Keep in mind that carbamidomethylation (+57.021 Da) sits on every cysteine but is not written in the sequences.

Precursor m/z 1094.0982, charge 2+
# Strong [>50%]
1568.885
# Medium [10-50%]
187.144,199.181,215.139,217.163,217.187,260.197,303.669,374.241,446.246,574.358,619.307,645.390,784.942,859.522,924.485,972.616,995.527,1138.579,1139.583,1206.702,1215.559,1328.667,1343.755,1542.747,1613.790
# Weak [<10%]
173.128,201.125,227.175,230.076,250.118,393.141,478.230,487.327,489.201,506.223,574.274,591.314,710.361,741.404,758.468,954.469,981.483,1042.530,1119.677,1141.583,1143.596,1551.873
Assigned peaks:
m/z 1568.885: y14
m/z 1206.702: y11
m/z 1328.667: b11
m/z 1343.755: y12
m/z 374.241: y3
m/z 574.358: y5
m/z 784.942: y14^2
m/z 859.522: y8
m/z 645.390: y6
m/z 187.144: internal-IT-CO
m/z 619.307: b5
m/z 215.139: internal-IT
m/z 260.197: y2
m/z 1215.559: b10
m/z 972.616: y9
m/z 199.181: a2
m/z 591.314: a5
m/z 393.141: internal-DNY
m/z 981.483: b8
m/z 710.361: internal-PQHSFI
m/z 758.468: y7
m/z 1119.677: y10
m/z 1551.873: y14-NH3
m/z 227.175: b2
m/z 201.125: internal-SL
m/z 506.223: internal-LDNY
m/z 230.076: internal-DN
m/z 487.327: y4
m/z 173.128: internal-SL-CO
Candidate: LLDNYPQHSFITLASLNLK
Probability correct: 99%
Mods: none; Precursor mass error: +3.8 ppm; Intensity explained: 65%; Cleavages seen: 13 of 18; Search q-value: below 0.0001; Taxon: Streptococcus mutans; Measured neutral mass: 2186.182 Da

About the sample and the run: Species: Streptococcus mutans serotype C. The digestion used trypsin. Acquisition instrument: Q Exactive HF.